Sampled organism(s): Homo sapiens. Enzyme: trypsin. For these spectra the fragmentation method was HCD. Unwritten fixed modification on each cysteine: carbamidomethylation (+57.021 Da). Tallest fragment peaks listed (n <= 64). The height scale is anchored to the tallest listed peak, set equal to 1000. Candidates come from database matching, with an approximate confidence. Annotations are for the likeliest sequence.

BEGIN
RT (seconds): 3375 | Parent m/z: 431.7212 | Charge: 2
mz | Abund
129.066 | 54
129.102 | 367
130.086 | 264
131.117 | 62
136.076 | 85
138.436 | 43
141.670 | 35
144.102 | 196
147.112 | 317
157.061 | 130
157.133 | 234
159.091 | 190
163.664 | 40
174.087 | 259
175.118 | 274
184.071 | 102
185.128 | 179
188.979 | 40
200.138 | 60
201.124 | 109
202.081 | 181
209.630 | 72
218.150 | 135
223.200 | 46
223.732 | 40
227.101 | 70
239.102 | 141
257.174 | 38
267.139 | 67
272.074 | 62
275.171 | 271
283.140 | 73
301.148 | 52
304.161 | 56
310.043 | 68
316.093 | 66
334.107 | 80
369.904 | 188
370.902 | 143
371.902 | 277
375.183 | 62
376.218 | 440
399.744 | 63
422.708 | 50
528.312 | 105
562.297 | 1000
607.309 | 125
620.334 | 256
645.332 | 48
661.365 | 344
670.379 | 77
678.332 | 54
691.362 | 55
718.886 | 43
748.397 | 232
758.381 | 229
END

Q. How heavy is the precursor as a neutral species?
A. It comes to 861.428 Da, via (m/z − 1.00728) × 2.

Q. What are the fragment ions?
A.
147.112 y1
218.150 y2
275.171 y3
376.218 y4
562.297 y5
661.365 y6
748.397 y7
202.081 b2
301.148 b3
129.102 y1-18
130.086 y1-17
200.138 y2-18
201.124 y2-17
184.071 b2-18
283.140 b3-18
174.087 a2
129.066 internal GA
159.091 W immonium

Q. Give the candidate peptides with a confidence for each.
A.
1. NSVWTGAK | strong

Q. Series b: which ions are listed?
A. b2 and b3.

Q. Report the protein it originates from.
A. Complement receptor type 1 (CR1, P17927), residues 89 to 96.

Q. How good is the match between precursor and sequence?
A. With a calculated m/z of 431.7245, the error comes to -7.7 ppm.